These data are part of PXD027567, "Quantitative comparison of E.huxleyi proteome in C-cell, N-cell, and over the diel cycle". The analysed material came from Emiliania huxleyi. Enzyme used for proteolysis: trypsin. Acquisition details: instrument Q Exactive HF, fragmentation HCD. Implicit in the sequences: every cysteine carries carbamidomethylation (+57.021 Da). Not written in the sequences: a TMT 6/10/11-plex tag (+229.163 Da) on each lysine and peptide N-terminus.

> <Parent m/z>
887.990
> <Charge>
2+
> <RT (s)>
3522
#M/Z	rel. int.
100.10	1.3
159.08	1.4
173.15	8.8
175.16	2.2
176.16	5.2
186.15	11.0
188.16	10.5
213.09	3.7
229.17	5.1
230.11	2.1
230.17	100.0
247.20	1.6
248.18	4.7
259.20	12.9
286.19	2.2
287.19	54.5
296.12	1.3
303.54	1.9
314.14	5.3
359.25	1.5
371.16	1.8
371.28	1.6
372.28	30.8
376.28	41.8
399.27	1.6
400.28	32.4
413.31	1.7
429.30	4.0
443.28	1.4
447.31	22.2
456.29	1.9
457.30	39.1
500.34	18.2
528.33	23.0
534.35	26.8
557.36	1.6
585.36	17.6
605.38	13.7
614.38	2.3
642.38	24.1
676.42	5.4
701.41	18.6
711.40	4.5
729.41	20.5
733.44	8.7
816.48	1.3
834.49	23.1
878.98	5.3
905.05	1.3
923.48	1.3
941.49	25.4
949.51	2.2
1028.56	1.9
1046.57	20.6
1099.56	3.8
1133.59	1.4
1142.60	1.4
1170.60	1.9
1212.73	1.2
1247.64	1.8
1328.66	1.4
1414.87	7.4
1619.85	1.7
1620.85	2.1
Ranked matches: {"GLGAGGSPDTGAASAK": "near certain, 99%"}
Chemical formula: C69[13C]8H129N19[15N]2O26
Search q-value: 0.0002
Measured neutral mass: 1773.965 Da
Order not fixed by the main ion series: none
Assignments: 159.08 -> int TG; 213.09 -> int PD; 230.11 -> int TGA; 230.17 -> tag ion; 259.20 -> a1; 287.19 -> b1; 296.12 -> int PDT-H2O; 314.14 -> int PDT; 359.25 -> y1-NH3; 371.16 -> int PDTG; 372.28 -> a2; 376.28 -> y1; 400.28 -> b2; 429.30 -> a3; 447.31 -> y2; 457.30 -> b3; 500.34 -> a4; 528.33 -> b4; 534.35 -> y3; 557.36 -> a5; 585.36 -> b5; 605.38 -> y4; 614.38 -> a6; 642.38 -> b6; 676.42 -> y5; 701.41 -> a7; 711.40 -> b7-H2O; 729.41 -> b7; 733.44 -> y6; 816.48 -> y7-H2O; 834.49 -> y7; 878.98 -> precursor-H2O 2+; 923.48 -> b9-H2O; 941.49 -> b9; 949.51 -> y8; 1028.56 -> y9-H2O; 1046.57 -> y9; 1099.56 -> b11; 1133.59 -> y10; 1142.60 -> a12; 1170.60 -> b12; 1247.64 -> y12; 1328.66 -> b14